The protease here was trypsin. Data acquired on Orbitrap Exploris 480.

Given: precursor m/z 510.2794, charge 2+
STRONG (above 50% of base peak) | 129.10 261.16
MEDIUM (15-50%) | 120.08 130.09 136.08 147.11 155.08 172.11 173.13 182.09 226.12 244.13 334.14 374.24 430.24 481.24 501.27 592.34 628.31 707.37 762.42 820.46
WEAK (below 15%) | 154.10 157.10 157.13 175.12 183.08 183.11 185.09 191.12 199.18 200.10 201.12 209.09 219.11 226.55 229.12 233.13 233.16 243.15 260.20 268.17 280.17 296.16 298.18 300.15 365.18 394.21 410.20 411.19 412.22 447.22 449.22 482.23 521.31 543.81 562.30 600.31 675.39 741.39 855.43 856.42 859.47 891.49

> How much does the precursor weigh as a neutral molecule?
1018.544 Da, from (m/z − 1.00728) × 2.

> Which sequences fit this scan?
- QALDAFLNK | 99%

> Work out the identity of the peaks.
120.08 [F immonium], 129.10 [y1-H2O+], 130.09 [y1-NH3+], 147.11 [y1+], 172.11 [a2+], 182.09 [b2-H2O+], 183.08 [b2-NH3+], 191.12 [internal AF-CO], 200.10 [b2+], 201.12 [internal LD-CO], 219.11 [internal AF], 229.12 [internal LD], 243.15 [y2-H2O+], 244.13 [y2-NH3+], 261.16 [y2+], 296.16 [b3-NH3+], 300.15 [internal ALD], 334.14 [internal DAF], 374.24 [y3+], 410.20 [b4-H2O+], 411.19 [b4-NH3+], 447.22 [internal LDAF], 481.24 [b5-H2O+], 501.27 [parent-H2O++], 521.31 [y4+], 592.34 [y5+], 628.31 [b6-H2O+], 707.37 [y6+], 741.39 [b7-H2O+], 820.46 [y7+], 855.43 [b8-H2O+], 856.42 [b8-NH3+], 891.49 [y8+]

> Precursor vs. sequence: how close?
Theoretical m/z = 510.2796, thus error = -0.5 ppm.

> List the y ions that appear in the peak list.
y1, y2, y3, y4, y5, y6, y7 and y8.

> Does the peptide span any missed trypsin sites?
No.

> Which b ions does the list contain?
b2.